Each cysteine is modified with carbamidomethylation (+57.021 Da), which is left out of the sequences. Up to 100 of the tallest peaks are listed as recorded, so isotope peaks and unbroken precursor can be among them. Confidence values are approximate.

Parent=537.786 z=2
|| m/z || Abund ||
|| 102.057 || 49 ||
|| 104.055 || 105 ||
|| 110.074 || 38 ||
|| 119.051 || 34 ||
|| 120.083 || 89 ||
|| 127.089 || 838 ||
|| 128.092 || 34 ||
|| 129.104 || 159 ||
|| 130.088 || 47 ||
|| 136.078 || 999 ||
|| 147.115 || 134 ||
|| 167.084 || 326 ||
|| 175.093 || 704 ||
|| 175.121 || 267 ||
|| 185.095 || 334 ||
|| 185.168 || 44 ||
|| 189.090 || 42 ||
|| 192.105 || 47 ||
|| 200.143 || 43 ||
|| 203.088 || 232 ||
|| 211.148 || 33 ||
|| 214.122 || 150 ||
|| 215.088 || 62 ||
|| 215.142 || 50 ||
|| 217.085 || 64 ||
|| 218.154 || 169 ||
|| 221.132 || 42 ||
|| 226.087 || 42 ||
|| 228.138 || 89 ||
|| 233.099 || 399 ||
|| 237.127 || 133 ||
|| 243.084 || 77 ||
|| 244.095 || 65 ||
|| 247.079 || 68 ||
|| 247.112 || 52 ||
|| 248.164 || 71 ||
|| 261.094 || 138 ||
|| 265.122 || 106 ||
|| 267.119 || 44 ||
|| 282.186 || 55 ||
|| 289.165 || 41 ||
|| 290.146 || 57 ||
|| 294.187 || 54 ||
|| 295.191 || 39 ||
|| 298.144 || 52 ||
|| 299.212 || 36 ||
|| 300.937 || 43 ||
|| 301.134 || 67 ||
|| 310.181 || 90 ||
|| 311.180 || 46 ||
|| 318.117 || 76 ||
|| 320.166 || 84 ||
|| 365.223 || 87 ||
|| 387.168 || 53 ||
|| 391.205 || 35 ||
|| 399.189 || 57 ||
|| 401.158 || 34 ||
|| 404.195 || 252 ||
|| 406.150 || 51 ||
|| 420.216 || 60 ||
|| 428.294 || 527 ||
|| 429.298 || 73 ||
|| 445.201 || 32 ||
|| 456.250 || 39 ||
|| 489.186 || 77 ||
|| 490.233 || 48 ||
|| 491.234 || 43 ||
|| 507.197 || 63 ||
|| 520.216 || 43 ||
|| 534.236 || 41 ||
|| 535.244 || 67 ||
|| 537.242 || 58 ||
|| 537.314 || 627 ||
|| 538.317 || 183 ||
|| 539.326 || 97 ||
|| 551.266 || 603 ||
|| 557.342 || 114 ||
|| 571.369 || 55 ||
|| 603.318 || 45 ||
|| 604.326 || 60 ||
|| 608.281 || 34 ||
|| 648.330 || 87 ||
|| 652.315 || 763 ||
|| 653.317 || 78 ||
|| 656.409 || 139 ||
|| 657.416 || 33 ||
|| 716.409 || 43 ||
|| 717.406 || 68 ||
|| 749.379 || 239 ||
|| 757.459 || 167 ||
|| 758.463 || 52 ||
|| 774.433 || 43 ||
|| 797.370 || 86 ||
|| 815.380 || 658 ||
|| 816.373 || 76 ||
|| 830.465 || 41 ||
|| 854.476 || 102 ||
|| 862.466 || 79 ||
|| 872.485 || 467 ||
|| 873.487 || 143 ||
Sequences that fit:
* AMDTVEPLAK, 0.99
PTMs: none
Calculated mass: 1073.5427 Da
Matched intensity: 26%
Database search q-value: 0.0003
Precursor neutral mass: 1073.557 Da
Fragment ions:
| m/z | ion |
|---|---|
| 147.115 | y1 |
| 218.154 | y2 |
| 428.294 | y4 |
| 557.342 | y5 |
| 656.409 | y6 |
| 757.459 | y7 |
| 872.485 | y8 |
| 203.088 | b2 |
| 318.117 | b3 |
| 129.104 | y1-H2O |
| 130.088 | y1-NH3 |
| 200.143 | y2-H2O |
| 854.476 | y8-H2O |
| 401.158 | b4-H2O |
| 175.093 | a2 |
| 282.186 | internal-PLA |
| 445.201 | internal-DTVE |
| 102.057 | imm E |
| 104.055 | imm M |
| 429.298 | y4 isotope |
| 657.416 | y6 isotope |
| 758.463 | y7 isotope |
| 873.487 | y8 isotope |
Probable co-eluting peptide: GGVITIDGDTK [z=2] - b3 214.122, y2 248.164, y4 420.216, y5 535.244, y6 648.330, y7 749.379, y8 862.466

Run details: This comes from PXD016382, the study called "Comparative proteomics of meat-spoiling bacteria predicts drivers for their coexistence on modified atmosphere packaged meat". Sample conditions: material: bacterial cells; medium: meat simulation medium; time: exponential growth phase. The protease here was trypsin. Spectra were recorded on Q Exactive HF-X using HCD fragmentation.